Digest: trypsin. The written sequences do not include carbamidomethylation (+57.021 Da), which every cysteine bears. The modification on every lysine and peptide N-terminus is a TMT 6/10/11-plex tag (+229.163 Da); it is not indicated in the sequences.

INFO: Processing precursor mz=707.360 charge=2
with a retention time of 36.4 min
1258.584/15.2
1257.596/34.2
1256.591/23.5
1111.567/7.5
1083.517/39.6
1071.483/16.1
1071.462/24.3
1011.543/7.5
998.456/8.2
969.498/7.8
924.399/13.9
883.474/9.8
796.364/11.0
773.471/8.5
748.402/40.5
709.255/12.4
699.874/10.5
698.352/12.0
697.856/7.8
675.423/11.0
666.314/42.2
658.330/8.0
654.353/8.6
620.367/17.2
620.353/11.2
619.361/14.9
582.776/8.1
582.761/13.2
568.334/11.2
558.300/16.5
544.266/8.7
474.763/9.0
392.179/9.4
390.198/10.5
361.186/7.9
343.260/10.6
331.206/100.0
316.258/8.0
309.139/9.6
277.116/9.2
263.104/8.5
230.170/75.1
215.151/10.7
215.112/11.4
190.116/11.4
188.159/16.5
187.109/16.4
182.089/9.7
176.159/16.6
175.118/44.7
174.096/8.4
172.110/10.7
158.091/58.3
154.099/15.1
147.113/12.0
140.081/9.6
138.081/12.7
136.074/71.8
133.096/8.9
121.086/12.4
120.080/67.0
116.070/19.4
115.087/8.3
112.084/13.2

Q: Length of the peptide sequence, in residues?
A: It has 10 residues.

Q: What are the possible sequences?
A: IFEEYGDVGR - confident, 98%

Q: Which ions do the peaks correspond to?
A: 331.206 -> y3; 230.170 -> whole tag; 136.074 -> imm Y; 120.080 -> imm F; 158.091 -> y1-NH3; 175.118 -> y1; 666.314 -> y6; 748.402 -> b4; 1083.517 -> b7; 1071.483 -> y9; 619.361 -> b3; 924.399 -> y8; 698.352 -> p-H2O++; 215.112 -> y2-NH3; 277.116 -> int. FE

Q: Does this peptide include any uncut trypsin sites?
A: No.

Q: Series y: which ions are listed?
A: y1, y3, y6, y8 and y9.

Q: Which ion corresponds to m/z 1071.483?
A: The peak at m/z 1071.483 comes from y9, that is, the last 9 residues (FEEYGDVGR), charge 1+.